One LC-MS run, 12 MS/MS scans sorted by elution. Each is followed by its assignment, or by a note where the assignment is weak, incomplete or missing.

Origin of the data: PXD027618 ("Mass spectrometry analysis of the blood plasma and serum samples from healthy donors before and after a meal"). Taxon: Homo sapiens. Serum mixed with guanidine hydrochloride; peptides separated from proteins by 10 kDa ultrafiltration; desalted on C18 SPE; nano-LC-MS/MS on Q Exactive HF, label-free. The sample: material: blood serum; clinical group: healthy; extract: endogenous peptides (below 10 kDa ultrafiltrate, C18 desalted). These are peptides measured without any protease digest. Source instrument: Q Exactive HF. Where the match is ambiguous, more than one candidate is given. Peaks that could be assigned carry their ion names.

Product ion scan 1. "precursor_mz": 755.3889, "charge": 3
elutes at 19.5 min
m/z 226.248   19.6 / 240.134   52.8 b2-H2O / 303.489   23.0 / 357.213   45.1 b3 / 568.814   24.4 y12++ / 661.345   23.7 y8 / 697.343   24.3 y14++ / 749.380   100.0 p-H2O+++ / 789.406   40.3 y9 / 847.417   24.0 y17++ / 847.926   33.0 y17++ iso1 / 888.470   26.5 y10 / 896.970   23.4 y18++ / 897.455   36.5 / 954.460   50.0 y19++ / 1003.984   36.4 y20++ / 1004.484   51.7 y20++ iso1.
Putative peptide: EKVDVGKDQEFTVKSKGAGGQG (prob. 0.90)
Elemental formula: C96H158N28O35
Protein match: Filamin-A (FLNA, P21333)
Residues: 981-1002
Organism: Homo sapiens

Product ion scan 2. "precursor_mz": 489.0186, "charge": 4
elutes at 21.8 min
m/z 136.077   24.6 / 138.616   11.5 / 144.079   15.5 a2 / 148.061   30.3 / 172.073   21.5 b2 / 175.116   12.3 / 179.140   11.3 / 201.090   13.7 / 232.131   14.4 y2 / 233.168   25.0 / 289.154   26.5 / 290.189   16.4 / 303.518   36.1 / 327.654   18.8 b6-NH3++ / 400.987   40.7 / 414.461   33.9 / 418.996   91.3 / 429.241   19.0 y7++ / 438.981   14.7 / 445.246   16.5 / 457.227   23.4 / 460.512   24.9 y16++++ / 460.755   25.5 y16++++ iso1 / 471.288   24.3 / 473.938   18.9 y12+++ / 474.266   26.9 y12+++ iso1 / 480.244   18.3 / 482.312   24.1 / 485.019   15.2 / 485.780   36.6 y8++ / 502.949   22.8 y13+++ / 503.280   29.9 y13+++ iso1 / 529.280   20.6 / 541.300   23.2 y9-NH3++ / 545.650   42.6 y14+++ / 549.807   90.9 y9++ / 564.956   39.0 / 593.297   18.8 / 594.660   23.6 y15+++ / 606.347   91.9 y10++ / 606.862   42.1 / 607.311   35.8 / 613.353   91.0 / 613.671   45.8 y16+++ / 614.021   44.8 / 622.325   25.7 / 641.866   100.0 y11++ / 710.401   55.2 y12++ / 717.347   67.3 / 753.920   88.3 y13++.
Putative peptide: NGFKSHALQLNNRQIRG (prob. 0.99)
Elemental formula: C83H137N31O24

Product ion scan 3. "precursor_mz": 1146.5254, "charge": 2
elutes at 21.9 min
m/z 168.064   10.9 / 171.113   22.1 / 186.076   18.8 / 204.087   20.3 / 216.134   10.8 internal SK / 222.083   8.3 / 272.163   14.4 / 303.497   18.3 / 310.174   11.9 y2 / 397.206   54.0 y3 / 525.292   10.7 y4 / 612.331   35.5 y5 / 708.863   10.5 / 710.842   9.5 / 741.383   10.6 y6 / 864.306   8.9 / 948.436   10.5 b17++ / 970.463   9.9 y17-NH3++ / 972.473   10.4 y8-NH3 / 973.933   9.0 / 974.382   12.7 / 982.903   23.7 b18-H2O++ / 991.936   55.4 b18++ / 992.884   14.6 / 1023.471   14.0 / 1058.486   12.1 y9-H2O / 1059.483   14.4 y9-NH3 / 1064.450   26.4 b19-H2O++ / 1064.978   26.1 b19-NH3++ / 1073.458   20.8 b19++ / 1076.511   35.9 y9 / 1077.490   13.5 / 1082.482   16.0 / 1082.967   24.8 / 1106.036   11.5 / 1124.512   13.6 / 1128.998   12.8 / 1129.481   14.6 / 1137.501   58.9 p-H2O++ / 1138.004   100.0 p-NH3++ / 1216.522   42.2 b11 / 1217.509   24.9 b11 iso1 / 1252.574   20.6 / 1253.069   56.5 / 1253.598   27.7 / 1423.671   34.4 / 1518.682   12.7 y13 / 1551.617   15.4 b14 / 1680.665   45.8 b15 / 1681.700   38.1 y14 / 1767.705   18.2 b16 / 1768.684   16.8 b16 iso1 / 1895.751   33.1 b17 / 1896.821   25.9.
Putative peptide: FTSSTSYNRGDSTFESKSYK (prob. 0.90)
Elemental formula: C99H146N26O37
Protein match: Fibrinogen alpha chain (FGA, P02671)
Residues: 583-602
Organism: Homo sapiens

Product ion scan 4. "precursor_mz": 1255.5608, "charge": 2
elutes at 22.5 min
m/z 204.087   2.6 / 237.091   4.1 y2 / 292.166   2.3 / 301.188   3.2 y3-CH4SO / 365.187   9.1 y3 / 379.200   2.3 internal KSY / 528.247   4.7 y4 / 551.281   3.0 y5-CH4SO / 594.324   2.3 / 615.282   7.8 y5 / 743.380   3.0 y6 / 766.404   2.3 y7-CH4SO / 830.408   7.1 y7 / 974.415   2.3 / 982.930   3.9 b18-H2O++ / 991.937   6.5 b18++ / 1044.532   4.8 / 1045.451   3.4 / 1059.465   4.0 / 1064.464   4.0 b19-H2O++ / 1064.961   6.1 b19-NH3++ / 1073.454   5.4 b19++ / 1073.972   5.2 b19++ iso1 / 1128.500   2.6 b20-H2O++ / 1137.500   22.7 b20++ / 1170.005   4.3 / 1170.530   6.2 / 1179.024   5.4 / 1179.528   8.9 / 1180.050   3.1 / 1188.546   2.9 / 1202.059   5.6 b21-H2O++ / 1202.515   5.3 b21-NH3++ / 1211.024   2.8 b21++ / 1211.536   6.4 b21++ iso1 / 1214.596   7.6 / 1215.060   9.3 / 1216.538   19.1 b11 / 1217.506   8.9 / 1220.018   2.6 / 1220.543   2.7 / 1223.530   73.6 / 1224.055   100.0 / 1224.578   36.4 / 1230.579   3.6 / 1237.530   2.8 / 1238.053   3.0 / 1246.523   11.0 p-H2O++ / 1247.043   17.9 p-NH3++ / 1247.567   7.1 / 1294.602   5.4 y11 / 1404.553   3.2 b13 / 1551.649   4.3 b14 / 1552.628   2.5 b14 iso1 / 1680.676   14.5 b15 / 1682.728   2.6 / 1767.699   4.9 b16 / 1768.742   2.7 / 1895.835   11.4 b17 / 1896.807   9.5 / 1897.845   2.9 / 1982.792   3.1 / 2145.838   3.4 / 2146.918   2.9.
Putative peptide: FTSSTSYNRGDSTFESKSYKM[Oxidation]A (prob. 0.90)
Elemental formula: C107H160N28O40S
Protein match: Fibrinogen alpha chain (FGA, P02671)
Residues: 583-604
Organism: Homo sapiens

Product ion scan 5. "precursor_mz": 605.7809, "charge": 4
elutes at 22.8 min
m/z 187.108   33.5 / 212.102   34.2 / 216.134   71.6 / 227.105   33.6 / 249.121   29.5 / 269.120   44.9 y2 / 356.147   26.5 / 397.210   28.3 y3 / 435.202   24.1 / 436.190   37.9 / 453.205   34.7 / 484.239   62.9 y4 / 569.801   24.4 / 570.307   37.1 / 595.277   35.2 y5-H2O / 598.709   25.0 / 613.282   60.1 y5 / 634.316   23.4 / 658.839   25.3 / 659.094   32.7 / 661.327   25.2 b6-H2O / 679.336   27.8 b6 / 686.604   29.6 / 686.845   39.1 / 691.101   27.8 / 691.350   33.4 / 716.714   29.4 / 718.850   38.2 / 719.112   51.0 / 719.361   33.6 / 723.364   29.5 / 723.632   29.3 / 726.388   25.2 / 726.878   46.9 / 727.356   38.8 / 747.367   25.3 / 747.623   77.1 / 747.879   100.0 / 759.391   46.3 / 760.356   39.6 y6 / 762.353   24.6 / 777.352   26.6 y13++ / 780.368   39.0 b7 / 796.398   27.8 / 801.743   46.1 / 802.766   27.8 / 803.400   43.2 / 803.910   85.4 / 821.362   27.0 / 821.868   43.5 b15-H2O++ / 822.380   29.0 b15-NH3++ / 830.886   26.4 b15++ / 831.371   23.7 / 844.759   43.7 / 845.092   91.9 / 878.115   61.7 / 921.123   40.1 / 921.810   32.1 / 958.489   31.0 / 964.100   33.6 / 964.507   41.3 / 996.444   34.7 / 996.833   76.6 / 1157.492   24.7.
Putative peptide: KQFTSSTSYNRGDSTFESKSY (prob. 0.90)
Elemental formula: C104H154N28O39
Protein match: Fibrinogen alpha chain (FGA, P02671)
Residues: 581-601
Organism: Homo sapiens

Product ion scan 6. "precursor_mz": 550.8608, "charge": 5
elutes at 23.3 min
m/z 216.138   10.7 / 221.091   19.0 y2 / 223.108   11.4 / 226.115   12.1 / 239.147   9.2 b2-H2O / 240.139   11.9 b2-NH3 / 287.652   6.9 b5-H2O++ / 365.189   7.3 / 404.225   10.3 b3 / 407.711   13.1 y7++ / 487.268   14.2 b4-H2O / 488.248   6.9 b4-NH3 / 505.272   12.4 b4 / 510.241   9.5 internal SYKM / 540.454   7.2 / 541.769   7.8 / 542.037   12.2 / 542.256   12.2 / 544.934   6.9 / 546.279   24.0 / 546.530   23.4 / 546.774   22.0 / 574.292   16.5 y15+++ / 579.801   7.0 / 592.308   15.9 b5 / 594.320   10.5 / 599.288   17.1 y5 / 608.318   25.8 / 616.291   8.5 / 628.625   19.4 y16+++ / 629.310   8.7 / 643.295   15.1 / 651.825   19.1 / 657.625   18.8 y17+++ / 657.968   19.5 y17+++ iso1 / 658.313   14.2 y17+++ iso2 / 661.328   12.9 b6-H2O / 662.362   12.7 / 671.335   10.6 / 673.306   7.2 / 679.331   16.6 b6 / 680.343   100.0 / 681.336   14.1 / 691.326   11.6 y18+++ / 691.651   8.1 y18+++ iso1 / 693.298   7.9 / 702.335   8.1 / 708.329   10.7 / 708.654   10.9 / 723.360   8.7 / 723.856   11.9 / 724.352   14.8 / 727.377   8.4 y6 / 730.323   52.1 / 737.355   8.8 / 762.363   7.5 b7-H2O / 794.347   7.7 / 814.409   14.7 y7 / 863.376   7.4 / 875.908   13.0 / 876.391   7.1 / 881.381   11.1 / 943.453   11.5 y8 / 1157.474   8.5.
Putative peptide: KQFTSSTSYNRGDSTFESKSYKMA (prob. 0.99)
Elemental formula: C118H180N32O42S
Protein match: Fibrinogen alpha chain (FGA, P02671)
Residues: 581-604
Organism: Homo sapiens

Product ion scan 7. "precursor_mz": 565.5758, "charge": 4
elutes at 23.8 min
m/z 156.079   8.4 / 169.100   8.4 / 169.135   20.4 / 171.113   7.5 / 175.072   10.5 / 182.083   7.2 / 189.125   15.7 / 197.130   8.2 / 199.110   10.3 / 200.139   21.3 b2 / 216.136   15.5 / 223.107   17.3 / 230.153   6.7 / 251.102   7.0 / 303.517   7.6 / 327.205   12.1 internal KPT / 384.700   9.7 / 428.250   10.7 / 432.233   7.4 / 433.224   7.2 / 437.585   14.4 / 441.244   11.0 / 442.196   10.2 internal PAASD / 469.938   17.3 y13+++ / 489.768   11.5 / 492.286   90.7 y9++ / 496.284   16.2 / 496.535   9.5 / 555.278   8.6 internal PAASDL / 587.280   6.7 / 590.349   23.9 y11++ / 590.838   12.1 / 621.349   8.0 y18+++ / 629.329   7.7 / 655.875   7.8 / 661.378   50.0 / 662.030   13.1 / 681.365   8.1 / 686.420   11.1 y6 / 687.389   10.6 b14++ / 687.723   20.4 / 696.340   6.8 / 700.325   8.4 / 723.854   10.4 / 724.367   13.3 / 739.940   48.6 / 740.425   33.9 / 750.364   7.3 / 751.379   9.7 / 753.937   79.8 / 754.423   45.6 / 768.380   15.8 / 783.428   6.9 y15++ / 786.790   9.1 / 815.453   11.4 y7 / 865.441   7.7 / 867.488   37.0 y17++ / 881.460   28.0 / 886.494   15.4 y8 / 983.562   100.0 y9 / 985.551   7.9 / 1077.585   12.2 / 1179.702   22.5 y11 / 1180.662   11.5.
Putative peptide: AKPTKPAASDLPVPAEGVRNIK (prob. 0.90)
Elemental formula: C100H171N29O30
Protein match: Caldesmon (CALD1, Q05682)
Residues: 692-713
Organism: Homo sapiens

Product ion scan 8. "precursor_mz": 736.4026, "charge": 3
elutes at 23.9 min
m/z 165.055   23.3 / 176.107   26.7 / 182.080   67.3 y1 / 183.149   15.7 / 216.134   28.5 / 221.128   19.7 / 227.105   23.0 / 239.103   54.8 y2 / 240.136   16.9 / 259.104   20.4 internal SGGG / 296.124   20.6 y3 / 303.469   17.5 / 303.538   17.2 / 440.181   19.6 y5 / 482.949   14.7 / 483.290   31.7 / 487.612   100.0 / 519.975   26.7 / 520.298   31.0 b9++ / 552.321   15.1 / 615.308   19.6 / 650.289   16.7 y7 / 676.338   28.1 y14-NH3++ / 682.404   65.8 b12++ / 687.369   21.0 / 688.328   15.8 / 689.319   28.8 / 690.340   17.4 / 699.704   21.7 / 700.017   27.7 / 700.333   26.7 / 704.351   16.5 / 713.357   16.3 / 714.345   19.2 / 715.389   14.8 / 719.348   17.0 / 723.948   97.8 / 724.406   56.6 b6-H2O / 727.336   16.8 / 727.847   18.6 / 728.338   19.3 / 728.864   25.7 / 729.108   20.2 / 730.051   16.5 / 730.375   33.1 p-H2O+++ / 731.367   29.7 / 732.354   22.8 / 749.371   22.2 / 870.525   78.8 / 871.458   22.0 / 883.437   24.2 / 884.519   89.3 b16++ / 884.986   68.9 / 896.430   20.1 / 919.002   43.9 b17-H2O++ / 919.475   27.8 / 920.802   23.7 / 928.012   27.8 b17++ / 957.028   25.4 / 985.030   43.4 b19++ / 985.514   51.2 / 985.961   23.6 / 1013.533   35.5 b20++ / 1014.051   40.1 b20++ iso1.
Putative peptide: KKREEAPSLRPAPPPISGGGY (prob. 0.90)
Elemental formula: C98H159N29O29
Protein match: Fibrinogen beta chain (FGB, P02675)
Residues: 51-71
Organism: Homo sapiens

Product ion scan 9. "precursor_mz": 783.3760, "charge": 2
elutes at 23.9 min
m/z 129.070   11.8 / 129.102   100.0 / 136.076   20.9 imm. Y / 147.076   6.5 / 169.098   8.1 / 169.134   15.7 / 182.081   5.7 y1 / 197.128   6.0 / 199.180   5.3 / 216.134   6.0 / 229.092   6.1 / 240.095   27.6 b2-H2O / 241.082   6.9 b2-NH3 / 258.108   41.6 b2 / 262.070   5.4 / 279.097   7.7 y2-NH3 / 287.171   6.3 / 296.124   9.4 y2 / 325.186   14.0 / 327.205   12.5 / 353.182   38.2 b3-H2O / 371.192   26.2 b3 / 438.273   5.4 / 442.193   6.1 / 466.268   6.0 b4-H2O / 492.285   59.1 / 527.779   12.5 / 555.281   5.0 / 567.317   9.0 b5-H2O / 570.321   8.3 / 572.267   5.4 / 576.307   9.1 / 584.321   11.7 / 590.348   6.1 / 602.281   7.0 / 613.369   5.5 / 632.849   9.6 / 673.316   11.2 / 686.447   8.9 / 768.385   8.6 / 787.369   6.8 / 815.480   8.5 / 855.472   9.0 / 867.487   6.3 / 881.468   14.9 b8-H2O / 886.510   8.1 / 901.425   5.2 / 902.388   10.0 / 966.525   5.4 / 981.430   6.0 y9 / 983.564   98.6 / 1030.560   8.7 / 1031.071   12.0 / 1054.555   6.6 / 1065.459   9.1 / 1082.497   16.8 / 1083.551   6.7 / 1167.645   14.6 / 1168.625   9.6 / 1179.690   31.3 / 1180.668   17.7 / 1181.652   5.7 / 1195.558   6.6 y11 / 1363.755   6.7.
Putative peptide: EQLITGKEDAANNY (prob. 0.90)
Elemental formula: C66H104N18O26
Likely co-fragmented peptide: SAKPTKPAASDLPVPAEGVRNIK/3 at m/z 782.78, with b3 287.171, b6 613.369, y7 815.480, y8 886.510, y9 983.564, b11 1054.555, b12 1167.645, y11 1179.690, b14 1363.755

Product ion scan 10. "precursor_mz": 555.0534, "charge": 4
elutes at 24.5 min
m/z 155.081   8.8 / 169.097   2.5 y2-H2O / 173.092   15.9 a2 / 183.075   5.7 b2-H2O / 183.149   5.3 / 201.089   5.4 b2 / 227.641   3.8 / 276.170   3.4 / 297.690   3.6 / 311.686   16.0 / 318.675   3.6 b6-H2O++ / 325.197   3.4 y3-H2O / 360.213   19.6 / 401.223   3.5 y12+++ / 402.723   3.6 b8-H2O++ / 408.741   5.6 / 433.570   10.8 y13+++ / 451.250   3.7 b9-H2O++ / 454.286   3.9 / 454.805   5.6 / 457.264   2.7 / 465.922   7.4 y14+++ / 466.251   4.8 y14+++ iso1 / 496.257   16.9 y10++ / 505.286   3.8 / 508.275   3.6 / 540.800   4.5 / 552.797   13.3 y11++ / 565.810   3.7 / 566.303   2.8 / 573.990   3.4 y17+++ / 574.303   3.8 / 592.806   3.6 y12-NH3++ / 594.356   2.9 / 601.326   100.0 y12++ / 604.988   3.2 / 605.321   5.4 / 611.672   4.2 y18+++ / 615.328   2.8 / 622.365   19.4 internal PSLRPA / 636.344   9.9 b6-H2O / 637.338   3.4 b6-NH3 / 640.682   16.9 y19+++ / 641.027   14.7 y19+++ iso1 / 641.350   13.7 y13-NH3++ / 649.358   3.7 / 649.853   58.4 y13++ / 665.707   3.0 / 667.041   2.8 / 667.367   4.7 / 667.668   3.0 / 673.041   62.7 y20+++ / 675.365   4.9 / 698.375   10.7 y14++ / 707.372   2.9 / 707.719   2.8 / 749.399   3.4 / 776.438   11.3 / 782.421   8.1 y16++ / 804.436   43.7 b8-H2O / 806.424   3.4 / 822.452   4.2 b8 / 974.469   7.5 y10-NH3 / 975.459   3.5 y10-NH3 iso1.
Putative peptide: EAPSLRPAPPPISGGGYRARPA (prob. 0.90)
Elemental formula: C98H157N31O28
Protein match: Fibrinogen beta chain (FGB, P02675)
Residues: 55-76
Organism: Homo sapiens

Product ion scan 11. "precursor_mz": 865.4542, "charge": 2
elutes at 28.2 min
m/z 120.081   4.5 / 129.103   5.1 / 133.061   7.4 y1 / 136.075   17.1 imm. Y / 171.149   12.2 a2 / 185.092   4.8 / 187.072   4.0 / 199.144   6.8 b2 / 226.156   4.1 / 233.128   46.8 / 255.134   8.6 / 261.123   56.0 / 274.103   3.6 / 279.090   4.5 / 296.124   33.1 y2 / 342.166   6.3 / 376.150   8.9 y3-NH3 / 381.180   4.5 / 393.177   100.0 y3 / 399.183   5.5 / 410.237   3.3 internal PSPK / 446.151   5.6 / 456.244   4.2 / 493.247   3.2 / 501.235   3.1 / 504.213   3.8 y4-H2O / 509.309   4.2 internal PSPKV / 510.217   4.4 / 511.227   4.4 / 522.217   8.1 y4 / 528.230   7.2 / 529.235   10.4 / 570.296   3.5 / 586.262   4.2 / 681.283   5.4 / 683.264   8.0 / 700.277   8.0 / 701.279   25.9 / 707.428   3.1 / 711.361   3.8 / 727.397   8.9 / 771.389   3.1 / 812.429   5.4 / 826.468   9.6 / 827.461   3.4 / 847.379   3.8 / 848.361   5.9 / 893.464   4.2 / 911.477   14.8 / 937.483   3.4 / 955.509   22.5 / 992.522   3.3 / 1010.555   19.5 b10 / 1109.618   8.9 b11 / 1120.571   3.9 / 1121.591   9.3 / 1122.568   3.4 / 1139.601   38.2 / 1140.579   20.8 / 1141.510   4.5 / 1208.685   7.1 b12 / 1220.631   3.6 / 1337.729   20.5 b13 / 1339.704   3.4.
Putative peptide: VVPSPKVSDTVVEPYN (prob. 0.99)
Elemental formula: C78H124N18O26

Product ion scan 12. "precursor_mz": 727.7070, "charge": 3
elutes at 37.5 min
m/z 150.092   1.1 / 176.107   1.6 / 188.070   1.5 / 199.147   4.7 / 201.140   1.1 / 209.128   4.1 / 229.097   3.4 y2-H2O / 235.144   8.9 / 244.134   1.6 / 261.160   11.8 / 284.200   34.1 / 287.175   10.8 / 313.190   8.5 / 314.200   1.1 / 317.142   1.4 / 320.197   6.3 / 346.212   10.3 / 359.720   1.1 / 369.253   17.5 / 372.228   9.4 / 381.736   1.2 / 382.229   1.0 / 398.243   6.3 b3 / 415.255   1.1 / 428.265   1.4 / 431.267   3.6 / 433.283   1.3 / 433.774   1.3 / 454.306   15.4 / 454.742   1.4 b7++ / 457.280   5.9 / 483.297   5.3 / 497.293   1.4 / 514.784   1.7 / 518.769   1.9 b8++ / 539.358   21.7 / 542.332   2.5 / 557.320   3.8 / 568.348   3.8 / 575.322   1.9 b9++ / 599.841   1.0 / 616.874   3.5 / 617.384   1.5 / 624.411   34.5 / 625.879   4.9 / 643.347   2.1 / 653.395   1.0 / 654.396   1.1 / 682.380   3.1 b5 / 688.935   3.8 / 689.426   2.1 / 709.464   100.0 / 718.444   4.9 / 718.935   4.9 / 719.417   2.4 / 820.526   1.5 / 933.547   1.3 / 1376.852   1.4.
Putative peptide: RQLFHPEQLITGKEDAANN (prob. 0.75); RQIFHPEQLITGKEDAANN (prob. 0.10)